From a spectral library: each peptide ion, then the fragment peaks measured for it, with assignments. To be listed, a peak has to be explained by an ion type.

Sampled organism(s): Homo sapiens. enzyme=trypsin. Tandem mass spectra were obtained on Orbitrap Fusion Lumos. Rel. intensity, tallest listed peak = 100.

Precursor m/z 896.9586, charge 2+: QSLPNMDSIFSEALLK
147.112 11 [y1]
184.108 10 [int(PN-CO)]
188.102 12 [a2]
198.087 24 [b2-H2O]
199.071 7 [b2-NH3]
212.102 43 [int(PN)]
216.097 37 [b2]
260.196 17 [y2]
311.171 49 [b3-H2O]
329.182 45 [b3]
343.142 8 [int(PNM)]
373.282 6 [y3]
444.320 16 [y4]
458.170 28 [int(PNMD)]
523.252 6 [b5-NH3]
545.202 8 [int(PNMDS)]
654.288 7 [b6-NH3]
660.392 22 [y6]
732.874 28 [y13++]
789.418 7 [y14++]
807.460 41 [y7]
887.953 15 [parent-H2O++]
920.539 10 [y8]
1007.578 33 [y9]
1122.603 35 [y10]
1253.642 28 [y11]
1367.688 21 [y12]
1402.626 8 [b13-H2O]
1464.739 100 [y13]
Confidence: 0.99